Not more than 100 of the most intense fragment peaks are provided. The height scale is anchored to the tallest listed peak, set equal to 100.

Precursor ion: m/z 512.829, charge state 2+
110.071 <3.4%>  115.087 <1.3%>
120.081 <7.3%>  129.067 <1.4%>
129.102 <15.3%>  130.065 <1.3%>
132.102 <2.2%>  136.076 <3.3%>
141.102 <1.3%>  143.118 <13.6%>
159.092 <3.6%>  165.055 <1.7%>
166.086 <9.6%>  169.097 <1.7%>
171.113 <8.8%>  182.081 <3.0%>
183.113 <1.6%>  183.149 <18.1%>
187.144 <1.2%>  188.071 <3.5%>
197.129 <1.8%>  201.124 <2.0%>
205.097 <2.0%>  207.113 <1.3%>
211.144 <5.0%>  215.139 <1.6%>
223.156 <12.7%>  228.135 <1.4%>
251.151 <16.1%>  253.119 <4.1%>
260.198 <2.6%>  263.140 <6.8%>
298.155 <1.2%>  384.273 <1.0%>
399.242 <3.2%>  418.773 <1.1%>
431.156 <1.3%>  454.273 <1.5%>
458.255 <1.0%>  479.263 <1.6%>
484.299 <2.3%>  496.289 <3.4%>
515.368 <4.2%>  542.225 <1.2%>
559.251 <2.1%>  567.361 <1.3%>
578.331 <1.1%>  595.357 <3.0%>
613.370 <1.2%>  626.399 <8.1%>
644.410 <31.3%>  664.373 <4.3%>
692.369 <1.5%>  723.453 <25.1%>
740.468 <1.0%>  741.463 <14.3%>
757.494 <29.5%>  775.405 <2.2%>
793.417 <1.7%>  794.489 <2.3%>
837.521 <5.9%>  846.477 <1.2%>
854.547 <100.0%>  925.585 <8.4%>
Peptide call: VAPIERVKL, fair or VAPIERVKI, speculative
Neutral mass: 1023.643 Da
Peak assignments, assuming the first: {"y1": 132.102, "y2": 260.198, "y4": 515.368, "y5": 644.410, "y6": 757.494, "y7": 854.547, "y8": 925.585, "b2": 171.113, "y5-H2O": 626.399, "y6-NH3": 740.468, "y7-NH3": 837.521, "y7-H2O²⁺": 418.773, "a2": 143.118, "internal AP-CO": 141.102, "internal AP": 169.097, "internal PI-CO": 183.149, "internal PI": 211.144, "internal RVK": 384.273, "internal PIER": 496.289, "internal PIERV": 595.357, "internal PIERVK": 723.453}

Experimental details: Sample: Caenorhabditis elegans. The sample: strain: syp-4::ha(ie29); gfp::cosa-1(meIs8); genotype: HA-tagged SYP-4, GFP-tagged COSA-1; material: meiotic nuclei from germline; time: young adult (48 hours after L1); medium: peptone-enriched nematode growth medium with E. coli OP50; treatment: bait: anti-HA antibody (SYP-4::HA); extract: anti-HA immunoprecipitation, in-gel digestion. Digestion was done with chymotrypsin.